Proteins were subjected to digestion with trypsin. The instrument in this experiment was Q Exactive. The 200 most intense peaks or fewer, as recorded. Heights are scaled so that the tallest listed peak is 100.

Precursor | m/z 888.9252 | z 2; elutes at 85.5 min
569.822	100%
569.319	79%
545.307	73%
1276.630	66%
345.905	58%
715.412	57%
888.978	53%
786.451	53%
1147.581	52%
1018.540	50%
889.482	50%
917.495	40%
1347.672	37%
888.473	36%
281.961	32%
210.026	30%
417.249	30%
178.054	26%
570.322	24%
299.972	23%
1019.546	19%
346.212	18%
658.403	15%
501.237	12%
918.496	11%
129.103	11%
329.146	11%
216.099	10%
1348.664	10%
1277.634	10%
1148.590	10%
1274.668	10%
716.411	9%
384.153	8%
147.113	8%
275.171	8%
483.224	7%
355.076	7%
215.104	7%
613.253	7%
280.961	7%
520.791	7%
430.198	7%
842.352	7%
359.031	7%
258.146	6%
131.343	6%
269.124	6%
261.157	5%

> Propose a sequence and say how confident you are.
VDNTAEETMAGIGAAAQK (confident, 99%)

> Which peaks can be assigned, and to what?
129.103 -> y1-H2O, 147.113 -> y1, 215.104 -> b2, 216.099 -> int. NT, 258.146 -> y2-NH3, 275.171 -> y2, 329.146 -> b3, 346.212 -> y3, 417.249 -> y4, 430.198 -> b4, 483.224 -> b5-H2O, 501.237 -> b5, 545.307 -> y6, 613.253 -> b6-NH3, 658.403 -> y7, 715.412 -> y8, 716.411 -> y8+i, 786.451 -> y9, 842.352 -> b8-H2O, 917.495 -> y10, 918.496 -> y10+i, 1018.540 -> y11, 1019.546 -> y11+i, 1147.581 -> y12, 1148.590 -> y12+i, 1276.630 -> y13, 1277.634 -> y13+i, 1347.672 -> y14, 1348.664 -> y14+i